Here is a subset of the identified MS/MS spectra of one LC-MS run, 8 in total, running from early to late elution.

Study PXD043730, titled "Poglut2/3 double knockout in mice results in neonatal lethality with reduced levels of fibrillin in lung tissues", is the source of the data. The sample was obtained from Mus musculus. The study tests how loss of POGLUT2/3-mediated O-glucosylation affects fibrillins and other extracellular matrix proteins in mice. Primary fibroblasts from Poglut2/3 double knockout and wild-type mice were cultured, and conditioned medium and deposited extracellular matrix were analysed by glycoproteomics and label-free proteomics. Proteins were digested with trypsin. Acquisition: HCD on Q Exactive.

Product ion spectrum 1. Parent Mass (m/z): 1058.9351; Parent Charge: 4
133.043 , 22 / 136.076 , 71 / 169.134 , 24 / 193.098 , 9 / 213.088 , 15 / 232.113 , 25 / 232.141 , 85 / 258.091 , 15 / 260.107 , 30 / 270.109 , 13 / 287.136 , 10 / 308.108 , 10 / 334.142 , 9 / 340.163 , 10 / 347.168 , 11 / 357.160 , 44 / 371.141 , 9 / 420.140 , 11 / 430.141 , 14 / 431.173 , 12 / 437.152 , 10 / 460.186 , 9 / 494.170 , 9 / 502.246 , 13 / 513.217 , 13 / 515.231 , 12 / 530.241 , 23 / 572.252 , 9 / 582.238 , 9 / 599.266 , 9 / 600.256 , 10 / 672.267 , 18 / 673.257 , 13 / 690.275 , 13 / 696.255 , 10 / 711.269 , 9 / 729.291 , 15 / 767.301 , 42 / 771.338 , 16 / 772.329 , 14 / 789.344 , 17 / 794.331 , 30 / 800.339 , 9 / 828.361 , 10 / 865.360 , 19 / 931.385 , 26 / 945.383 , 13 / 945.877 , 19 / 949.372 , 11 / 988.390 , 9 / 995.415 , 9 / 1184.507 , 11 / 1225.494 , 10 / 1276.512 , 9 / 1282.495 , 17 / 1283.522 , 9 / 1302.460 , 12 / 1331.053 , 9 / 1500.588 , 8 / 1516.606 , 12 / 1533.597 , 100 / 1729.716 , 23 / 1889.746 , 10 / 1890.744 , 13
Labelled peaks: 232.141 = y2 +GR; 347.168 = y3 +D; 794.331 = y7; 931.385 = y8 +H; 1276.512 = y11 +SEE; 1533.597 = y13 +PC(cam); 767.301 = y13^2; 1729.716 = y15 +PV; 865.360 = y15^2; 1889.746 = y16 +C(cam); 945.383 = y16^2; 260.107 = b2 +C(cam)V; 431.173 = b4 +NG; 530.241 = b5 +V; 690.275 = b6 +C(cam); 789.344 = b7 +V; 949.372 = b8 +C(cam); 1225.494 = b10 +FE; 1282.495 = b11 +G; 1516.606 = b13 +YA; 513.217 = b5-NH3; 672.267 = b6-H2O; 771.338 = b7-H2O; 133.043 = a1; 232.113 = a2; 502.246 = a5; 213.088 = int(PD); 258.091 = int(C(cam)P); 270.109 = int(GPD); 308.108 = int(C(cam)F); 334.142 = int(FEG); 357.160 = int(VC(cam)P); 420.140 = int(C(cam)VC(cam)); 430.141 = int(GPDC(cam)); 437.152 = int(C(cam)FE); 460.186 = int(C(cam)GLE); 494.170 = int(C(cam)FEG); 136.076 = immonium Y; 945.877 = y16^2 13C; 1890.744 = y16 13C
Peptide candidates:
#1 C(cam)VNGVC(cam)VC(cam)FEGYAGPDC(cam)GLEVC(cam)PVPC(cam)SEEHGMC(cam)VDGR (fairly confident, 90%)
Intensity explained: 77% | Precursor neutral mass: 4231.711 Da

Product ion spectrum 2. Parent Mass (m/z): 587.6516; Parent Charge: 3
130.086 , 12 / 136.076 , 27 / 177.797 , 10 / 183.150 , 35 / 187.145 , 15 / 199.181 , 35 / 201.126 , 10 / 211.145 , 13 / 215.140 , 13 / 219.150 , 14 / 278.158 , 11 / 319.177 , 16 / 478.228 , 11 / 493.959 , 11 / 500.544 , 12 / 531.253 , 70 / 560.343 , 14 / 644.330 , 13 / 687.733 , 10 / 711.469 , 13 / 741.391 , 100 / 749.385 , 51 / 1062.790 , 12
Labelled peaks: 319.177 = y3 +RGS; 531.253 = y5 +PD; 644.330 = y6 +L; 741.391 = y7 +P; 560.343 = b5; 749.385 = y14-NH3^2; 219.150 = a2; 183.150 = int(IP-CO); 211.145 = int(IP)
Peptide candidates:
#1 FVSILMESIPLPDRGS (fairly confident, 90%)
Intensity explained: 62% | Precursor neutral mass: 1759.933 Da

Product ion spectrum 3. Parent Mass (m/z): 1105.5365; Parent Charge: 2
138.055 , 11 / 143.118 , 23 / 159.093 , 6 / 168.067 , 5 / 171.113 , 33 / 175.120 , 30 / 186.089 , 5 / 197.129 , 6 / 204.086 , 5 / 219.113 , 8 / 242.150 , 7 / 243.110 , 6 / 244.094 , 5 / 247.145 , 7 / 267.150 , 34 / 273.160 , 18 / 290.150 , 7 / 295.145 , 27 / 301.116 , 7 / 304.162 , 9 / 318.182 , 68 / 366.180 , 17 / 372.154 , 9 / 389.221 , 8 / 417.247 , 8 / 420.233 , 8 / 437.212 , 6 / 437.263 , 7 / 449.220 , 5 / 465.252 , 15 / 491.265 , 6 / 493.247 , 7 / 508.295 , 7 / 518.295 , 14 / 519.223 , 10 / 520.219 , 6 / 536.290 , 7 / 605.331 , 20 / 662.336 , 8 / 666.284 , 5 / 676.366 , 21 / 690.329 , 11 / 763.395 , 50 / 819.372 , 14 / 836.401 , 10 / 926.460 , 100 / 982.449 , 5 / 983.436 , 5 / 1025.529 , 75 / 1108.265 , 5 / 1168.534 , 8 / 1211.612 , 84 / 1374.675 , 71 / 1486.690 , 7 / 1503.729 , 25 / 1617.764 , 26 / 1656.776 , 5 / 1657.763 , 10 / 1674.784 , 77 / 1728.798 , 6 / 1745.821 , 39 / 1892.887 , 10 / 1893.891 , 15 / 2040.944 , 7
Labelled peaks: 175.120 = y1 +R; 304.162 = y2 +E; 417.247 = y3 +L; 518.295 = y4 +T; 605.331 = y5 +S; 676.366 = y6 +A; 763.395 = y7 +S; 926.460 = y8 +Y; 1025.529 = y9 +V; 1211.612 = y10 +W; 1374.675 = y11 +Y; 1503.729 = y12 +E; 1617.764 = y13 +N; 1674.784 = y14 +G; 1745.821 = y15 +A; 1892.887 = y16 +F; 171.113 = b2 +AV; 318.182 = b3 +F; 465.252 = b4 +F; 536.290 = b5 +A; 836.401 = b8 +GNE; 1486.690 = y12-NH3; 1656.776 = y14-H2O; 1657.763 = y14-NH3; 1728.798 = y15-NH3; 690.329 = b7-NH3; 819.372 = b8-NH3; 143.118 = a2; 508.295 = a5; 219.113 = int(FA); 243.110 = int(AGN); 244.094 = int(NE); 247.145 = int(VF); 267.150 = int(FF-CO); 295.145 = int(FF); 301.116 = int(GNE); 366.180 = int(FFA); 372.154 = int(AGNE); 449.220 = int(YWV); 159.093 = immonium W; 1893.891 = y16 13C
Peptide candidates:
#1 AVFFAGNEYWVYSASTLER (confident, 99%)
Intensity explained: 86% | Precursor neutral mass: 2209.058 Da

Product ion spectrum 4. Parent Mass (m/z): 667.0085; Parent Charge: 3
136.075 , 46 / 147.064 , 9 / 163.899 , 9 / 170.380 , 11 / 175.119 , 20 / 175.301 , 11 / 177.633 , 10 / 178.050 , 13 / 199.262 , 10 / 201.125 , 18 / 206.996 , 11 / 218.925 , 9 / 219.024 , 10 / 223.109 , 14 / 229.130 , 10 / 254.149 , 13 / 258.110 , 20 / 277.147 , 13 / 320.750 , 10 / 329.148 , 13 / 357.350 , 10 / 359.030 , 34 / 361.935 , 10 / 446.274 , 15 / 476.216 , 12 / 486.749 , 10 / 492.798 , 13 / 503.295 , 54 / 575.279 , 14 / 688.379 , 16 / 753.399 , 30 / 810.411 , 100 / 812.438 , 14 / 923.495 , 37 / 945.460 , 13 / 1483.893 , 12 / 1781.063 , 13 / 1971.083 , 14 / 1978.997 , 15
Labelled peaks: 175.119 = y1 +R; 446.274 = y4 +SLA; 503.295 = y5 +G; 753.399 = y7 +SY; 810.411 = y8 +G; 923.495 = y9 +L; 476.216 = b5; 575.279 = b6 +V; 688.379 = b7 +I; 945.460 = b10 +AAD; 229.130 = y2-NH3; 812.438 = b9-H2O; 201.125 = int(SL); 258.110 = int(AAD); 329.148 = int(DGGV); 136.075 = immonium Y
Peptide candidates:
#1 FDGGVVIAADMLGSYGSLAR (confident, 99%)
Intensity explained: 60% | Precursor neutral mass: 1998.004 Da

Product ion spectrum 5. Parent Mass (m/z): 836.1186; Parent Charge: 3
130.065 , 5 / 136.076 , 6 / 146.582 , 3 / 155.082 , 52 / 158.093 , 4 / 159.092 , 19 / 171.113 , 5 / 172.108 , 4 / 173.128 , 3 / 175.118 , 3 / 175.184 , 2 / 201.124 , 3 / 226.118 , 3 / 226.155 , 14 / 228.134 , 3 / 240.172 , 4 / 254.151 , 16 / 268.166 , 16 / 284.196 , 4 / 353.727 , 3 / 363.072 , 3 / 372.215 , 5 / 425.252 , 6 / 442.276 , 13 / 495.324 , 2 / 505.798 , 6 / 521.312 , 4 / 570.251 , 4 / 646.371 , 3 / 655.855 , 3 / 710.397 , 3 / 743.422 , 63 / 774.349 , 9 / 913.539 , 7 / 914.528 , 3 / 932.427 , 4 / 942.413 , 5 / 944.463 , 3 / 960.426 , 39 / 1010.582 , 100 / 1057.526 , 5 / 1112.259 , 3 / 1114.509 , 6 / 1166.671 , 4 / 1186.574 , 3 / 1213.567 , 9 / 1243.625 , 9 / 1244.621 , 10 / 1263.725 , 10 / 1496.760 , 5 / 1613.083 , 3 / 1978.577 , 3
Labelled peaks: 175.118 = y1 +R; 442.276 = y4 +PGI; 646.371 = y6 +GF; 743.422 = y7 +P; 372.215 = y7^2; 913.539 = y9 +GL; 1010.582 = y10 +P; 505.798 = y10^2; 1166.671 = y12 +GV; 1263.725 = y13 +P; 171.113 = b2 +IG; 284.196 = b3 +I; 1057.526 = b11; 1243.625 = b12 +W; 1496.760 = b15 +PGV; 158.093 = y1-NH3; 425.252 = y4-NH3; 155.082 = int(PG); 254.151 = int(PGV); 268.166 = int(GIP); 521.312 = int(PGVPGL); 570.251 = int(PGDKGD); 159.092 = immonium W; 1244.621 = b12 13C
Peptide candidates:
#1 IGIPGDKGDFGWPGVPGLPGFPGIR (fairly confident, 90%)
Intensity explained: 71% | Precursor neutral mass: 2505.334 Da

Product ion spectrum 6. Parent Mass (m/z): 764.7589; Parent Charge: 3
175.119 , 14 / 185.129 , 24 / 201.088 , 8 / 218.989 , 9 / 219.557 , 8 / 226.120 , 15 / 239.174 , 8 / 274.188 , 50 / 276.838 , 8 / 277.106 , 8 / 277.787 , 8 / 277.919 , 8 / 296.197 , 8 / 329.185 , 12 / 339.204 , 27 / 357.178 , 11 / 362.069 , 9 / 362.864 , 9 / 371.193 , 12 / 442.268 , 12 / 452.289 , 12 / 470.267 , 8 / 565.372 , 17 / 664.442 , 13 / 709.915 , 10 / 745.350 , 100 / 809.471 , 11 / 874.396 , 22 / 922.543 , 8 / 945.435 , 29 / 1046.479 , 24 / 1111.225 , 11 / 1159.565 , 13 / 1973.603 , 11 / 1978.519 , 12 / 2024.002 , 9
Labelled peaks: 175.119 = y1 +R; 274.188 = y2 +V; 745.350 = y7; 874.396 = y8 +E; 945.435 = y9 +A; 1046.479 = y10 +T; 1159.565 = y11 +L; 185.129 = b2 +IA; 371.193 = b4 +EG; 470.267 = b5 +V; 442.268 = a5; 201.088 = int(AE); 226.120 = int(PQ); 339.204 = int(PQL); 357.178 = int(AEGV); 452.289 = int(PQLL); 565.372 = int(PQLLI); 664.442 = int(PQLLIV)
Peptide candidates:
#1 IAEGVPQLLIVLTAEPSGDDVR (fairly confident, 90%)
Intensity explained: 71% | Precursor neutral mass: 2291.255 Da

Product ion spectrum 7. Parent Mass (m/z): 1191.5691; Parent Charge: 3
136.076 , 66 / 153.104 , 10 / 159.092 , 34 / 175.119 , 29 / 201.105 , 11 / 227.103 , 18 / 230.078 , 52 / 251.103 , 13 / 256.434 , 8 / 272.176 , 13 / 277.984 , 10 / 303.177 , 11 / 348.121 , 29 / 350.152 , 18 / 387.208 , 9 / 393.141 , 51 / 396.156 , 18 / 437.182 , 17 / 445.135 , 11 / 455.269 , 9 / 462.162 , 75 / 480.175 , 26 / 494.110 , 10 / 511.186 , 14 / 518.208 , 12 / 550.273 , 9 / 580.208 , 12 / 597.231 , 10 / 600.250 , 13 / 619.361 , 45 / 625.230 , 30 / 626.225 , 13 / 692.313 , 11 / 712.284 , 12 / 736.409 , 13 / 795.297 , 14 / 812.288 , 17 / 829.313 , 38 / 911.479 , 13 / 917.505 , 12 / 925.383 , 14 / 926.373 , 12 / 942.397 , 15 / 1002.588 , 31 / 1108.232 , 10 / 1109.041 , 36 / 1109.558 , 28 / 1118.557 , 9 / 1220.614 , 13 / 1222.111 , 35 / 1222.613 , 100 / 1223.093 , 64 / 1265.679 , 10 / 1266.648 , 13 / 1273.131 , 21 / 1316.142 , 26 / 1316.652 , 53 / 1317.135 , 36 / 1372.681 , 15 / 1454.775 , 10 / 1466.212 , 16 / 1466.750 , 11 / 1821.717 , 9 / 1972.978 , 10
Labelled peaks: 175.119 = y1 +R; 619.361 = y5; 1002.588 = y8 +NIR; 736.409 = y13^2; 1109.041 = y20^2; 1222.111 = y22^2 +PE; 1316.142 = y24^2 +ST; 1372.681 = y25^2 +L; 230.078 = b2 +ND; 393.141 = b3 +Y; 480.175 = b4 +S; 829.313 = b6 +YW; 942.397 = b7 +L; 1454.775 = y13-NH3; 462.162 = b4-H2O; 625.230 = b5-H2O; 812.288 = b6-NH3; 925.383 = b7-NH3; 227.103 = int(PE); 251.103 = int(YS); 350.152 = int(YW); 437.182 = int(SYW); 518.208 = int(PMSMA); 600.250 = int(YSYW); 136.076 = immonium Y; 159.092 = immonium W; 1222.613 = y22^2 13C; 1316.652 = y24^2 13C
Peptide candidates:
#1 NDYSYWLSTPEPMPMSMAPISGDNIRPFISR (fairly confident, 90%)
Intensity explained: 63% | Precursor neutral mass: 3571.685 Da

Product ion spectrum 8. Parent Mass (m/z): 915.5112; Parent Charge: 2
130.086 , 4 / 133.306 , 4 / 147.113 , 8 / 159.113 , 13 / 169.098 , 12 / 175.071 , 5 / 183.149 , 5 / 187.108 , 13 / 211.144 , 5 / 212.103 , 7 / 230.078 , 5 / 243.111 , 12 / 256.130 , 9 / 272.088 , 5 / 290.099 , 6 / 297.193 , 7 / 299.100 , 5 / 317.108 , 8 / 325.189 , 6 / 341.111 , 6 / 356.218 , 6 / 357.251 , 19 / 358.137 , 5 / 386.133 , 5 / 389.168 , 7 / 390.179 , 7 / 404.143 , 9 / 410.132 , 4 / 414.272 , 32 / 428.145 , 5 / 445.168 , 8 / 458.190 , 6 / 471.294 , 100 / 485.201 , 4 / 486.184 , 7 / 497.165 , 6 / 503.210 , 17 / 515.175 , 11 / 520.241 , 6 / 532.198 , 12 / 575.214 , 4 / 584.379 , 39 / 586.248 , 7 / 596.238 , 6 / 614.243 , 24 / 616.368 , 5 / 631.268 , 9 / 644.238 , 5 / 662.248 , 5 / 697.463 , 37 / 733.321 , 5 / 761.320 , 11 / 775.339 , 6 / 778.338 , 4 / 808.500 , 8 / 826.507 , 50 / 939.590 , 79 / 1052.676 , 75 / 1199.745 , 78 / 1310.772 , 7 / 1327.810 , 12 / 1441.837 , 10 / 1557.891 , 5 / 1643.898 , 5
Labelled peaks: 147.113 = y1 +K; 357.251 = y3 +PL; 414.272 = y4 +G; 471.294 = y5 +G; 584.379 = y6 +I; 697.463 = y7 +L; 826.507 = y8 +E; 939.590 = y9 +L; 1052.676 = y10 +L; 1199.745 = y11 +F; 1327.810 = y12 +Q; 1441.837 = y13 +N; 1643.898 = y15 +SD; 187.108 = b2 +VS; 389.168 = b4 +SD; 503.210 = b5 +N; 631.268 = b6 +Q; 778.338 = b7 +F; 130.086 = y1-NH3; 808.500 = y8-H2O; 1310.772 = y12-NH3; 169.098 = b2-H2O; 256.130 = b3-H2O; 485.201 = b5-H2O; 486.184 = b5-NH3; 614.243 = b6-NH3; 761.320 = b7-NH3; 159.113 = a2; 175.071 = int(SS); 183.149 = int(PL-CO); 211.144 = int(PL); 212.103 = int(GGP); 230.078 = int(DN); 243.111 = int(NQ); 272.088 = int(SSD-H2O); 290.099 = int(SSD); 299.100 = int(SDN-H2O); 317.108 = int(SDN); 325.189 = int(IGGP); 356.218 = int(LLE); 358.137 = int(DNQ); 390.179 = int(NQF); 404.143 = int(SSDN); 445.168 = int(SDNQ)
Peptide candidates:
#1 VSSDNQFLLELIGGPLK (confident, 99%)
Intensity explained: 87% | Precursor neutral mass: 1829.008 Da